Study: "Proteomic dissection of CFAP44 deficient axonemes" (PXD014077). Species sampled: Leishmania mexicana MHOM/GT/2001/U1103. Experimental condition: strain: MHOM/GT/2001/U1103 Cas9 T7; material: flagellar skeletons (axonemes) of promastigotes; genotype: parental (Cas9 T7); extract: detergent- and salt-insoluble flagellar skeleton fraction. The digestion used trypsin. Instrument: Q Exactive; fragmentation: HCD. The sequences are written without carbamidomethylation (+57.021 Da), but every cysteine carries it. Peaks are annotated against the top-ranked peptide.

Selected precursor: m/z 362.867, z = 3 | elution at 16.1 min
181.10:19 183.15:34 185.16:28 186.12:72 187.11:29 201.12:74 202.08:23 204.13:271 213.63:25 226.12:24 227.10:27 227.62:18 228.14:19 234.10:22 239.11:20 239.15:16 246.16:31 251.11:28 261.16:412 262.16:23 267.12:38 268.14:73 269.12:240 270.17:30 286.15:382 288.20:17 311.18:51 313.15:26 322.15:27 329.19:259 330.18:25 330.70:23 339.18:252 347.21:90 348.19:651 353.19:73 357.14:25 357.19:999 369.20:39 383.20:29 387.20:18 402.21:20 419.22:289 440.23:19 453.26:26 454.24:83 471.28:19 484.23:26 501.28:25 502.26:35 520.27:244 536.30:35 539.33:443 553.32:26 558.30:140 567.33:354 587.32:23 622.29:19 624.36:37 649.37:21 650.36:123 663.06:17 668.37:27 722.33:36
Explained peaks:
y2 204.13
y3 261.16
y4 348.19
y5 419.22
y6 520.27
b2 286.15
b3 357.19
b4 454.24
b4++ 227.62
b5 567.33
b6 668.37
y2-H2O 186.12
y2-NH3 187.11
y4-H2O 330.18
y6-H2O 502.26
b2-H2O 268.14
b2-NH3 269.12
b3-H2O 339.18
b6-H2O 650.36
a3 329.19
a5 539.33
SGG internal 202.08
RA internal 228.14
Leading candidate: ERAPLTASGGK
Match probability: 99%
Modifications: none | Chemical formula: C45H79N15O16 | Calculated monoisotopic mass: 1085.5829 Da | Explained intensity: 80% | Protein match: Long-chain-fatty-acid-CoA ligase (LMXM_01_0520, E9AJD9) | Location: 104-114 | Precursor neutral mass: 1085.579 Da